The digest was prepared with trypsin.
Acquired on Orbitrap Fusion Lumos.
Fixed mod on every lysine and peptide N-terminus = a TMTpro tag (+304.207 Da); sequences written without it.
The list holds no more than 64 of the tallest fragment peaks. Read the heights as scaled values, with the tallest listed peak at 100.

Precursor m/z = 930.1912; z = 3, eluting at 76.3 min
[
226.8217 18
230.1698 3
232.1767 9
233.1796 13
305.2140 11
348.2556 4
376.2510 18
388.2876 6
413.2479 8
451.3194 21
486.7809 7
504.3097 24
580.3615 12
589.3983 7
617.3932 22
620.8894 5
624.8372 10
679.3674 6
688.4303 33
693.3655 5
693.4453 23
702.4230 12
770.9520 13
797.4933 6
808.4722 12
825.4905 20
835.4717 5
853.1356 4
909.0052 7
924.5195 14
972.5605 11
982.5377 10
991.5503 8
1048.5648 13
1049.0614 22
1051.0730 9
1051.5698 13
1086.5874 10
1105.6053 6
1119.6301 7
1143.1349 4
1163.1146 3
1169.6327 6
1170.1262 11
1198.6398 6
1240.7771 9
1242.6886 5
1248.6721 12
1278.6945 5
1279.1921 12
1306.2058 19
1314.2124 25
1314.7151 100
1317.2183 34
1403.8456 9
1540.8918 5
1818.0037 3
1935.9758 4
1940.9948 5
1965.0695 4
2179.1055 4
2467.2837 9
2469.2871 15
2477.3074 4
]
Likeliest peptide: AQIAHFFEHYKDLEK
Confidence in the match: firm, 99%
Molecular formula: C112[13C]21H201N25[15N]6O33 | Theoretical neutral mass: 2787.5530 Da | Precursor error: -0.4 ppm | Matched intensity: 58% | Measured neutral mass: 2787.552 Da
Peak annotations:
688.4303	b4
504.3097	b2
693.4453	y3
1049.0614	b12(2+) 13C
617.3932	b3
451.3194	y1
825.4905	b5
376.2510	b1
924.5195	prec-NH3(3+)
1048.5648	b12(2+)
1051.5698	y11(2+) 13C
770.9520	y7(2+)
808.4722	y4
580.3615	y2
1248.6721	b8
702.4230	y6(2+)
305.2140	cleaved tag
972.5605	b6
1170.1262	b14(2+) 13C
982.5377	y10(2+)
1086.5874	y12(2+)
624.8372	b8(2+)
1051.0730	y11(2+)
1240.7771	y5
1403.8456	y6
413.2479	b5(2+)
589.3983	a3
909.0052	y9(2+)
1119.6301	b7
486.7809	b6(2+)
1169.6327	b14(2+)
797.4933	a5
1198.6398	y14-NH3(2+)
693.3655	b9(2+)
1540.8918	y7
835.4717	y8(2+)
620.8894	y5(2+)
348.2556	a1
1143.1349	y13(2+)